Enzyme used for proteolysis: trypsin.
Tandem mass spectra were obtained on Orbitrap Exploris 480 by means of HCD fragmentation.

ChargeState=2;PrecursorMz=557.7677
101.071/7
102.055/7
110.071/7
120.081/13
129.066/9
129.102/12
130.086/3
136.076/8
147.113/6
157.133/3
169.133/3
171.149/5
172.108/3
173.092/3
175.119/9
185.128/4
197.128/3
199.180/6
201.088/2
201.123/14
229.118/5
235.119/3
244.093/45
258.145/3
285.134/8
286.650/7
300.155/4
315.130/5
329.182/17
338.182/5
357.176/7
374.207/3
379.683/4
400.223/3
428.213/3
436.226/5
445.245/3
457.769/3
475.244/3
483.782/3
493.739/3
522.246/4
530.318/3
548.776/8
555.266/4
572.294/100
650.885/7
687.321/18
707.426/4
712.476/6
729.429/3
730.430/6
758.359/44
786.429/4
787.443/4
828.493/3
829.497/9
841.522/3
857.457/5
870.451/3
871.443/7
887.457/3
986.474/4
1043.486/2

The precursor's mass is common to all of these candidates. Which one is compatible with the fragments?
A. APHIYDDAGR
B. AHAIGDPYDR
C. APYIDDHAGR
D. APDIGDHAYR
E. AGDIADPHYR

It is E, AGDIADPHYR. b and y ions with a match: 3 for A, 3 for B, 5 for C, 4 for D and 17 for E.

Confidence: 0.99
Annotation: 572.294 = y_4 | 244.093 = b_3 | 758.359 = y_6 | 687.321 = y_5 | 329.182 = a_4 | 201.123 = internal-DI-CO | 175.119 = y_1 | 129.066 = b_2 | 136.076 = Imm-Y | 110.071 = Imm-H | 101.071 = a_2 | 871.443 = y_7 | 357.176 = b_4 | 436.226 = y_7^2 | 338.182 = y_2 | 229.118 = internal-DI | 555.266 = y_4-NH3 | 986.474 = y_8 | 522.246 = y_9^2 | 379.683 = y_6^2 | 300.155 = internal-DIA | 185.128 = internal-IA | 157.133 = internal-IA-CO | 428.213 = b_5 | 493.739 = y_8^2 | 235.119 = internal-PH | 475.244 = y_3 | 1043.486 = y_9